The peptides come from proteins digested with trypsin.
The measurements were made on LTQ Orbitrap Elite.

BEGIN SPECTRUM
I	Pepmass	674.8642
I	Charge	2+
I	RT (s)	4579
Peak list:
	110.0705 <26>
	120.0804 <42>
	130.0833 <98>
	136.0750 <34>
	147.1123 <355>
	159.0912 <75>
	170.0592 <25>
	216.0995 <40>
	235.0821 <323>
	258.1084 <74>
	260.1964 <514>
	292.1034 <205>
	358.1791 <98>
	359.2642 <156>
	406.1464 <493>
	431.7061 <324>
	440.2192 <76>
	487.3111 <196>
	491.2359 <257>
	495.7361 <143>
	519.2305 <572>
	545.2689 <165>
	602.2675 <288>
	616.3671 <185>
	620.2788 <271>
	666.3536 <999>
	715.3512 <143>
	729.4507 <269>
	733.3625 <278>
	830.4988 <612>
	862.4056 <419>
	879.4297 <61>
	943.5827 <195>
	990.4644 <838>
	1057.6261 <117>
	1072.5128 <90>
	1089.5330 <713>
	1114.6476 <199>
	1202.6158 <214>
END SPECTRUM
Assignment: HN(-nh3)GNLTLEQVIK
Estimated probability: 75%
Ions assigned:
110.0705	H immonium
147.1123	y(1)+
235.0821	b(2)+
258.1084	internal-EQ
260.1964	y(2)+
292.1034	b(3)+
358.1791	b(7)-H2O++
359.2642	y(3)+
406.1464	b(4)+
431.7061	b(8)++
491.2359	a(5)+
495.7361	b(9)++
519.2305	b(5)+
545.2689	b(10)++
602.2675	b(6)-H2O+
616.3671	y(5)+
620.2788	b(6)+
666.3536	parent-NH3++
715.3512	b(7)-H2O+
729.4507	y(6)+
733.3625	b(7)+
830.4988	y(7)+
862.4056	b(8)+
943.5827	y(8)+
990.4644	b(9)+
1057.6261	y(9)+
1072.5128	b(10)-NH3+
1089.5330	b(10)+
1114.6476	y(10)+
1202.6158	b(11)+